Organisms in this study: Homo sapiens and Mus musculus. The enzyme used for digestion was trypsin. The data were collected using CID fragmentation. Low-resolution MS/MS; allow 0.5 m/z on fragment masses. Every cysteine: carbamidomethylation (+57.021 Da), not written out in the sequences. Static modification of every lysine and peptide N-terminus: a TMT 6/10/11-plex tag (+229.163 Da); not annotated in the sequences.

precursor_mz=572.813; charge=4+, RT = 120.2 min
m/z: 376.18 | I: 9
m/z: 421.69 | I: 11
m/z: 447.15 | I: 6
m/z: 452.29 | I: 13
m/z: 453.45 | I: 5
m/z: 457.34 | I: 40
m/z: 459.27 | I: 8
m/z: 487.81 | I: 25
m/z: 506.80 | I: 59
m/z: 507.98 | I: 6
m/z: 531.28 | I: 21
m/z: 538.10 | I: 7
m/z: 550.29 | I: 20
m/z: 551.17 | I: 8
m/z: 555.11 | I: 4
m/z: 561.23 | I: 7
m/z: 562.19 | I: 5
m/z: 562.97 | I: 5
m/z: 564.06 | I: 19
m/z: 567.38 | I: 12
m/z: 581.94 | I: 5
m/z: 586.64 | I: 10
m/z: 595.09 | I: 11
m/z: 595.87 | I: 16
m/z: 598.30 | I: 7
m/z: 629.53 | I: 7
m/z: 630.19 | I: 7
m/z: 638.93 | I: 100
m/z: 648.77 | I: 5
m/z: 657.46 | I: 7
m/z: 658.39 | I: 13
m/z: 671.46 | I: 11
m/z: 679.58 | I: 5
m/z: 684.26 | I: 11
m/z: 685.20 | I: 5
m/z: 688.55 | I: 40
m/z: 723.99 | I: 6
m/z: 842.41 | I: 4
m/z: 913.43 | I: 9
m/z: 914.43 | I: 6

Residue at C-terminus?
Lysine, K.

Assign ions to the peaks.
376.18 [y1 +K]; 452.29 [y5^2]; 487.81 [y6^2 +A]; 531.28 [y7^2 +S]; 595.09 [y8^2 +Q]; 638.93 [y9^2 +S]; 688.55 [y10^2 +V]; 459.27 [y10^3]; 723.99 [y11^2 +A]; 598.30 [b4]; 842.41 [b6 +DE]; 421.69 [b6^2]; 913.43 [b7 +A]; 506.80 [b8^2 +V]; 550.29 [b9^2 +S]; 684.26 [b12-18^2]; 457.34 [a3]; 914.43 [b7 M+1]

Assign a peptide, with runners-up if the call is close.
ALALDEAVSQSAQFHDK
Estimated probability: 99%

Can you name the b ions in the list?
b4, b6, b7, b8 and b9.